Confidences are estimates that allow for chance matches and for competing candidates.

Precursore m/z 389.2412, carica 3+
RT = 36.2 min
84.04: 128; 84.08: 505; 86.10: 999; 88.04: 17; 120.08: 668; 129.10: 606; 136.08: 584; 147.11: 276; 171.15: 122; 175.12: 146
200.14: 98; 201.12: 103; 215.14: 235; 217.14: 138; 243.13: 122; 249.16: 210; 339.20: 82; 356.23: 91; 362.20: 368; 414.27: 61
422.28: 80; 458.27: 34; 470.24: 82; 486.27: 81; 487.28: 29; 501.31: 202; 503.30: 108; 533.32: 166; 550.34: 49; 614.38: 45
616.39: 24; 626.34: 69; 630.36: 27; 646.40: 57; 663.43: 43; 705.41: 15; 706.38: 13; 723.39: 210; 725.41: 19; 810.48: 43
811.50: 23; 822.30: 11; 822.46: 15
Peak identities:
147.11 y_1 +K
422.28 y_3 +FK
550.34 y_4 +Q
663.43 y_5 +L
810.48 y_6 +F
356.23 b_3 +KNI
503.30 b_4 +F
616.39 b_5 +L
129.10 y_1-H2O
533.32 y_4-NH3
646.40 y_5-NH3
339.20 b_3-NH3
486.27 b_4-NH3
501.31 b_8-H2O++
84.04 Q-NH3 immonium
84.08 K-NH3 immonium
86.10 L/I immonium
120.08 F immonium
Top candidate: KNIFLQFKK
Posterior probability: 99%
Other candidates: none
Elemental formula: C57H92N14O12; Monoisotopic mass: 1164.7019 Da; Bonds covered: 5 of 8; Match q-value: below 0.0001; Protein match: Double-stranded RNA-specific adenosine deaminase (Adar, Q99MU3); Protein's organism: Mus musculus; Precursor neutral mass: 1164.702 Da; Order not shown by the fragments: K1-I3, F7-K8

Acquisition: The origin of the sample is Mus musculus. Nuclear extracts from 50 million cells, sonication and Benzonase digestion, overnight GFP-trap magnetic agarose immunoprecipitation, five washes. enzyme=trypsin. The mass spectrometer used was Q Exactive HF-X, with HCD as the fragmentation method.